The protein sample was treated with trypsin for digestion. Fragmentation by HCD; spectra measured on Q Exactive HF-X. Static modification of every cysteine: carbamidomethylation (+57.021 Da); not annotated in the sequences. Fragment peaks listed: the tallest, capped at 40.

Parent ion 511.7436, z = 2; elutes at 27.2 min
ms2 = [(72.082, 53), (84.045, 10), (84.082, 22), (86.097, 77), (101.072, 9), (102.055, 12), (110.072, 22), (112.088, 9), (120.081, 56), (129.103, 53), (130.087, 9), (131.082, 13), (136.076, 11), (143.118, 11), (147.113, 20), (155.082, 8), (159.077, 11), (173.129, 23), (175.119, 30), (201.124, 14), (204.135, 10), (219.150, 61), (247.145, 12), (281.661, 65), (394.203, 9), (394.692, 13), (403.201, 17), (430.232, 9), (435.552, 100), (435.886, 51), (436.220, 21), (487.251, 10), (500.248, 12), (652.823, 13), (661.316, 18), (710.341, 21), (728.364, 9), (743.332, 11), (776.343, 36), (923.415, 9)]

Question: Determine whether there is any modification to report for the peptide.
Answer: Negative.

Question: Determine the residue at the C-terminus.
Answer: Lysine, i.e. K.

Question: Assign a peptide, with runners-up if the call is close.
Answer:
1) VFDSSGPEGK (firm)

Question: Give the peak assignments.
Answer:
ion	m/z
immonium V	72.082
immonium E-H2O	84.045
immonium K-NH3	84.082
immonium E	102.055
immonium F	120.081
y_1-H2O+	129.103
y_1-NH3+	130.087
y_1+	147.113
y_2+	204.135
a_2+	219.150
b_2+	247.145
y_4+	430.232
y_5+	487.251
y_7+	661.316
y_8+	776.343
y_9+	923.415